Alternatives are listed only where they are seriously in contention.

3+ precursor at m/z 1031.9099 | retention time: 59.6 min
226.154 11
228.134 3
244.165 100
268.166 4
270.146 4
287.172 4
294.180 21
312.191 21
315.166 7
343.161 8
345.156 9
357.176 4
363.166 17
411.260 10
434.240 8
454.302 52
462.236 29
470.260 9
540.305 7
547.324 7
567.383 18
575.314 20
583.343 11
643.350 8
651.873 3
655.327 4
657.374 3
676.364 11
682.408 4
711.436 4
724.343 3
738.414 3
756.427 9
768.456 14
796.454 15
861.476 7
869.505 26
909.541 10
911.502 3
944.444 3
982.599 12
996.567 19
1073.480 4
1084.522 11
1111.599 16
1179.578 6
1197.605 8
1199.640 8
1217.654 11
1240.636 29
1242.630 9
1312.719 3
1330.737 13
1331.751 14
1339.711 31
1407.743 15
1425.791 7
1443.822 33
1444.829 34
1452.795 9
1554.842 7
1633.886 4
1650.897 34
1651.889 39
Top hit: FSQVITGKPTASLLPTIVEDSLNDLPIPK
How sure: very strong
Modifications: none | Molecular formula: C141H233N33O44 | Theoretical neutral mass: 3092.7009 Da | Precursor mass error: +2.2 ppm | Matched intensity: 82% | Backbone bonds with an ion: 19 of 28 | Residues whose order the peaks leave open: F1-Q3, G7-K8, P9-S12, P15-T16, P26-I27, P28-K29
Ion assignments:
226.154 11 y2-H2O
228.134 3 int QV
244.165 100 y2
268.166 4 ?
270.146 4 int PTA
287.172 4 int TGK
294.180 21 int LPT-H2O
312.191 21 int LPT
315.166 7 int SQV
343.161 8 int LND
345.156 9 b3-H2O
357.176 4 int PTAS
363.166 17 b3
411.260 10 int SLLP
434.240 8 a4
454.302 52 y4
462.236 29 b4
470.260 9 int PTASL
540.305 7 int PTIVE
547.324 7 a5
567.383 18 y5
575.314 20 b5
583.343 11 int PTASLL
643.350 8 ?
651.873 3 ?
655.327 4 int PTIVED
657.374 3 ?
676.364 11 b6
682.408 4 y6
711.436 4 ?
724.343 3 ?
738.414 3 ?
756.427 9 ?
768.456 14 ?
796.454 15 y7
861.476 7 b8
869.505 26 ?
909.541 10 y8
911.502 3 ?
944.444 3 ?
982.599 12 ?
996.567 19 y9
1073.480 4 ?
1084.522 11 ?
1111.599 16 y10
1179.578 6 ?
1197.605 8 ?
1199.640 8 b12-H2O
1217.654 11 b12
1240.636 29 y11
1242.630 9 ?
1312.719 3 b13-H2O
1330.737 13 b13
1331.751 14 b13 13C
1339.711 31 y12
1407.743 15 ?
1425.791 7 b27^2
1443.822 33 b14
1444.829 34 b14 13C
1452.795 9 y13
1554.842 7 ?
1633.886 4 ?
1650.897 34 y15
1651.889 39 y15 13C

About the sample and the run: Proteins were subjected to digestion with trypsin. The instrument used was Q Exactive.